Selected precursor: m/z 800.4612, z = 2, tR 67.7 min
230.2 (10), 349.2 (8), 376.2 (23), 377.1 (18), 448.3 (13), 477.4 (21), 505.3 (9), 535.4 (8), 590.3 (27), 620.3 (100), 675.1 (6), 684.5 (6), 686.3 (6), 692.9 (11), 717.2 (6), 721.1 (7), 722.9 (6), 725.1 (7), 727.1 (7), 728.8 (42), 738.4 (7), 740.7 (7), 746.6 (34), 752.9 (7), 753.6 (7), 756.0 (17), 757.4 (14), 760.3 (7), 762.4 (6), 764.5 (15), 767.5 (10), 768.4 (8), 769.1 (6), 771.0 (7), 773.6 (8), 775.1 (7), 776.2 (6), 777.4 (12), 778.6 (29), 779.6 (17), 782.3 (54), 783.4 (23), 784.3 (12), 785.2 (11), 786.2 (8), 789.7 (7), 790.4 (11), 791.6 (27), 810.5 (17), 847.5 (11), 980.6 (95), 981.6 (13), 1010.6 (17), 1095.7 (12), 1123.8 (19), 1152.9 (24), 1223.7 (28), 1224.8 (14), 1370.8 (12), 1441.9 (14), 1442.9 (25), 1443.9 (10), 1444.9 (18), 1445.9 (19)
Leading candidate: (tmt)-FAGDK(ac)GYLTK(tmt) (99%)
Modified residues: a TMT 6/10/11-plex tag on the N-terminus, acetylation on K5 and a TMT 6/10/11-plex tag on K10; Elemental formula: C69[13C]8H120N14[15N]2O20; Monoisotopic mass: 1598.9074 Da; Precursor error: +0.3 ppm; Bond coverage: 9 of 9; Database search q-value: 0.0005; Organism: Homo sapiens; Observed mass: 1598.908 Da; Order taken from the database: none
Labelled peaks:
* 349.2 = a1
* 376.2 = y1
* 448.3 = b2
* 477.4 = y2
* 505.3 = b3
* 590.3 = y3
* 620.3 = b4
* 762.4 = a5
* 773.6 = b5-NH3
* 790.4 = b5
* 791.6 = precursor-H2O^2
* 810.5 = y5
* 847.5 = b6
* 980.6 = y6
* 981.6 = y6 iso1
* 1010.6 = b7
* 1095.7 = y7
* 1123.8 = b8
* 1152.9 = y8
* 1223.7 = y9
* 1224.8 = y9 iso1

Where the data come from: Sample organism: Homo sapiens. Paired high grade serous ovarian cancer cell lines taken from three patients before and after acquiring platinum resistance were treated with carboplatin (8 and 24 hours) or vehicle, in biological triplicate, and profiled by multiomics to find pathways linked to resistance. These runs are the acetylome of the cell lines, multiplexed as six TMT-10plex groups, each with a pooled bridge channel. Sample conditions: material: cells; health: high grade serous ovarian cancer; extract: acetyl-lysine peptide enrichment (acetylome); multiplexed conditions: cell line pairs (platinum-sensitive and resistant), carboplatin 8 h, 24 h or vehicle, plus bridge channel. Protease used: trypsin. For these measurements the instrument was Orbitrap Fusion and fragmentation was done by CID. The fragment scans are low resolution (about ±0.5 m/z).